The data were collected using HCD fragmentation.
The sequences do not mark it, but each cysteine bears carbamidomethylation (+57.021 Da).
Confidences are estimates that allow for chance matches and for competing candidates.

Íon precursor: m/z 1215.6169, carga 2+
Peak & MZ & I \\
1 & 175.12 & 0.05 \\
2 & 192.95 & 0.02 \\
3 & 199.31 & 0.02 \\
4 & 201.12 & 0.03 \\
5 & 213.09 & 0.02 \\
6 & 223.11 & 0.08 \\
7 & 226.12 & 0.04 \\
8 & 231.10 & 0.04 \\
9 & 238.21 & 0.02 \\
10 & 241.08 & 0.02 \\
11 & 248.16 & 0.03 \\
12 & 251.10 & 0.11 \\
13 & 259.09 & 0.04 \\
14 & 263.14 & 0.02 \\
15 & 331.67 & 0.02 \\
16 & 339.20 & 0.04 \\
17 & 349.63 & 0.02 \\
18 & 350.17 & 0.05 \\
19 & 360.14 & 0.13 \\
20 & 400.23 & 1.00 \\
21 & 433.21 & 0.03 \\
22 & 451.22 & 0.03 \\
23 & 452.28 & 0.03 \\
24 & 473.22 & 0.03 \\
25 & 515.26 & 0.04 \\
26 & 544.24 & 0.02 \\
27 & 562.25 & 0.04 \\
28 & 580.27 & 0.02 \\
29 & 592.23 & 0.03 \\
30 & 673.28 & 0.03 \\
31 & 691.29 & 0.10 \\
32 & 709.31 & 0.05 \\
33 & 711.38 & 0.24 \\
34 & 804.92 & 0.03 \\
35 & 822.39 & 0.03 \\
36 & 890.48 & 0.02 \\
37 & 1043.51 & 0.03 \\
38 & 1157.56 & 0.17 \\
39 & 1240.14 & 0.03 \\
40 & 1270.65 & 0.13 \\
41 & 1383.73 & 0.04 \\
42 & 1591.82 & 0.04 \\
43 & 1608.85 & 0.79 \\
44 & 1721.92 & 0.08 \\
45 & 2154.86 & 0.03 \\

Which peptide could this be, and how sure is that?
SYVTEELPQLINANFPVDPQR
Confidence in the match: 0.99

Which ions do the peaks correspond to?
175.12 = y1, 400.23 = y3, 515.26 = y4, 711.38 = y6, 1043.51 = y9, 1157.56 = y10, 1270.65 = y11, 1383.73 = y12, 1608.85 = y14, 804.92 = y14^2+, 1721.92 = y15, 251.10 = b2, 350.17 = b3, 451.22 = b4, 580.27 = b5, 709.31 = b6, 822.39 = b7, 1591.82 = y14-NH3, 433.21 = b4-H2O, 562.25 = b5-H2O, 691.29 = b6-H2O, 223.11 = a2, 201.12 = internal VT, 213.09 = internal DP, 226.12 = internal PQ, 231.10 = internal TE, 241.08 = internal EE-H2O, 259.09 = internal EE, 263.14 = internal YV, 339.20 = internal LPQ, 360.14 = internal TEE, 452.28 = internal LPQL, 473.22 = internal TEEL

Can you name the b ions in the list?
b2, b3, b4, b5, b6 and b7.

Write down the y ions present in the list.
y1, y3, y4, y6, y9, y10, y11, y12, y14 and y15.

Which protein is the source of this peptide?
S-formylglutathione hydrolase (ESD, P10768), residues 122 to 142.

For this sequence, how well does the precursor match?
theoretical_mz=1215.6186; error=-1.4 ppm.